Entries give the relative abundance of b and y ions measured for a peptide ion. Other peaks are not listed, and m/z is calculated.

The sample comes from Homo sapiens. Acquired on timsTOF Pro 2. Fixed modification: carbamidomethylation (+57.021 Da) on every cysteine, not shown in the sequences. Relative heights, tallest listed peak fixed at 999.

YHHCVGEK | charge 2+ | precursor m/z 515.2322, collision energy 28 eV
301.130 811 b2
333.177 898 y3
432.245 536 y4
438.188 492 b3
592.276 680 y5
598.219 145 b4
697.287 391 b5
729.335 999 y6
754.309 739 b6
866.394 449 y7
883.352 405 b7

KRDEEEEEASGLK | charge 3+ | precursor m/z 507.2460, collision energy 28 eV
260.197 119 y2
317.218 216 y3
329.661 458 b5²⁺
394.183 158 b6²⁺
400.230 101 b3
404.250 242 y4
458.704 999 b7²⁺
475.287 269 y5
496.233 379 y9²⁺
523.225 330 b8²⁺
529.273 251 b4
558.744 299 b9²⁺
602.260 185 b10²⁺
604.330 348 y6
630.771 198 b11²⁺
658.315 286 b5
687.313 242 b12²⁺
733.373 550 y7
787.358 145 b6
862.415 53 y8
916.401 172 b7
1116.480 97 b9
1260.534 207 b11

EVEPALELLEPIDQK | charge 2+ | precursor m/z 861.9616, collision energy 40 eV
229.118 133 b2
275.171 123 y2
358.161 208 b3
390.198 138 y3
455.214 53 b4
503.282 53 y4
526.251 140 b5
600.335 999 y5
639.335 213 b6
729.378 431 y6
768.377 261 b7
842.462 282 y7
881.461 182 b8
955.546 278 y8
994.546 95 b9
1084.589 245 y9
1123.588 108 b10
1197.672 73 y10
1220.641 26 b11
1268.710 15 y11
1333.725 27 b12
1365.762 59 y12
1494.805 21 y13

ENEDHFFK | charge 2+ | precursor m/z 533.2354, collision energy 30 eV
294.181 999 y2
441.250 932 y3
488.162 843 b4
578.309 866 y4
625.221 488 b5
693.336 733 y5
772.290 710 b6
822.378 244 y6
936.421 311 y7

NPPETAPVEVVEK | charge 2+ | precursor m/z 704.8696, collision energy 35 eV
212.103 964 b2
276.155 930 y2
309.156 740 b3
375.224 861 y3
438.198 655 b4
474.292 190 y4
603.335 844 y5
610.283 999 b6
702.403 620 y6
799.456 896 y7
870.493 603 y8
935.447 896 b9
971.541 396 y9
1100.583 723 y10
1197.636 413 y11

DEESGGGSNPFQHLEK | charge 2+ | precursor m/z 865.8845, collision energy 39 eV
374.119 999 b3
389.239 551 y3
526.298 459 y4
632.216 299 b7
654.357 528 y5
719.248 115 b8
833.291 402 b9
898.478 149 y7
1012.521 287 y8
1077.412 115 b11
1099.553 276 y9
1213.596 264 y11

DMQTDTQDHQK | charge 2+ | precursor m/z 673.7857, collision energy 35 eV
247.075 247 b2
275.171 700 y2
375.133 752 b3
412.230 979 y3
476.181 773 b4
527.257 669 y4
655.316 237 y5
692.256 711 b6
756.363 515 y6
871.390 999 y7
935.341 216 b8
972.438 216 y8
1100.497 103 y9

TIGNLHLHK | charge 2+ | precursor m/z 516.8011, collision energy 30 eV
284.172 884 y2
386.203 596 b4
397.256 192 y3
534.315 768 y4
647.399 749 y5
749.430 211 b7
761.442 211 y6
818.463 999 y7

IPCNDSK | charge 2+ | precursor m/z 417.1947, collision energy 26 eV
234.145 999 y2
463.215 559 y4
600.245 203 b5
623.245 796 y5
720.298 728 y6

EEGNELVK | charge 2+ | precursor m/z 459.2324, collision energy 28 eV
259.092 364 b2
359.265 599 y3
430.157 59 b4
488.308 523 y4
559.199 253 b5
602.351 141 y5
659.372 999 y6
771.352 364 b7
788.415 165 y7